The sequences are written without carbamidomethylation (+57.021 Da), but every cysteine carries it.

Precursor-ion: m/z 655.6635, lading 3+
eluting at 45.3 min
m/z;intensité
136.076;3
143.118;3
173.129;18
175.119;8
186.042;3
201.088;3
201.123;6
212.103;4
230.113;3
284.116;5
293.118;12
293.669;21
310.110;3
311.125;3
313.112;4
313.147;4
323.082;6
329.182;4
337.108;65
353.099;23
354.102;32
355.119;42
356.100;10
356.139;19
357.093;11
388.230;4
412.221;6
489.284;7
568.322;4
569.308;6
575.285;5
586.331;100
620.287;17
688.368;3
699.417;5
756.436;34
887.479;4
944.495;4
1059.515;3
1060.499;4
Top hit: TVQTYLAEDGMGLPTNVR
Probability correct: 99%
Mods: none | Monoisotopic mass: 1963.9673 Da | Precursor mass error: +0.7 ppm | Cleavages seen: 9 of 17 | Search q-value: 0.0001 | From protein: Lipoprotein (MXAN_7039, Q1CWS1) | Position in protein: 953-970 | Taxon: Myxococcus xanthus | Neutral mass: 1963.969 Da
Peak labels:
y1+ 175.119
y3+ 388.230
y5+ 586.331
y5++ 293.669
y6+ 699.417
y7+ 756.436
y8+ 887.479
y9+ 944.495
b2+ 201.123
b3+ 329.182
y5-H2O+ 568.322
y5-NH3+ 569.308
b4-H2O+ 412.221
b5-H2O+ 575.285
b6-H2O+ 688.368
b10-H2O+ 1060.499
a2+ 173.129
internal AE 201.088
internal QT-H2O 212.103
internal QT 230.113
imm(Y) 136.076

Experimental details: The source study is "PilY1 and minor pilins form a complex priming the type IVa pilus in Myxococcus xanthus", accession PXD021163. Sample species: Myxococcus xanthus DK 1622. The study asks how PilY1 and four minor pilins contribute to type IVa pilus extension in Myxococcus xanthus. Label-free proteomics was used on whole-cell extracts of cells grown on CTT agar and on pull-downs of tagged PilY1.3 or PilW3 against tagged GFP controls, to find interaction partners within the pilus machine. Sample details: strain: DK1622 derivative. Enzyme used for proteolysis: trypsin. The mass spectrometer was Q Exactive.